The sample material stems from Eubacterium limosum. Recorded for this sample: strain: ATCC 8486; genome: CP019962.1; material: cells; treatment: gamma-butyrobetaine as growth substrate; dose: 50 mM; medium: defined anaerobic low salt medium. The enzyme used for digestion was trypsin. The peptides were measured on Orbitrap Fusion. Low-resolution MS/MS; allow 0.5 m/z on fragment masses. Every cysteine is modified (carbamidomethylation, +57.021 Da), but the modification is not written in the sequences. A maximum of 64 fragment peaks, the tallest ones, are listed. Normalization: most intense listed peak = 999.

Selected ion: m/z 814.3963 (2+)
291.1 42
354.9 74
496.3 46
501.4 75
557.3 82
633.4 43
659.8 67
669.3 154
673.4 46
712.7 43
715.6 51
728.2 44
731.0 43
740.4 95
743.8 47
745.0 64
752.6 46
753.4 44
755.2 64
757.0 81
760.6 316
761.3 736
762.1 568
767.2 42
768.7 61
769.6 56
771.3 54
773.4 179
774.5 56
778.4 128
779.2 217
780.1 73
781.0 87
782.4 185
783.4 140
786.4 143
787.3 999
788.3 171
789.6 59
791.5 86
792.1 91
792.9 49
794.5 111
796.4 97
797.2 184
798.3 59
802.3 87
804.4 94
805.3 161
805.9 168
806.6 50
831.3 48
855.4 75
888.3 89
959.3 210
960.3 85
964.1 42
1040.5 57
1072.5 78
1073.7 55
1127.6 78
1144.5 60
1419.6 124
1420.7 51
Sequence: HAFEALADNASPAASR
Certainty: almost certain, 99%
Could also be: nothing close
Modified residues: none | Formula: C69H106N22O24 | Error: +1.9 ppm | From protein: Formate C-acetyltransferase/glycerol dehydratase family glycyl radical enzyme (B2M23_04510, A0AAC9QSK9) | Protein positions: 663-678 | Neutral mass: 1626.778 Da
Ions assigned: y(8) = 773.4, y(9) +D = 888.3, y(10) +A = 959.3, y(11) +L = 1072.5, y(14) +FEA = 1419.6, b(6) = 669.3, b(7) +A = 740.4, b(8) +D = 855.4, b(10) +NA = 1040.5, b(11) +S = 1127.6, precursor-H2O++ = 805.3, y(8) isotope = 774.5, y(10) isotope = 960.3, y(14) isotope = 1420.7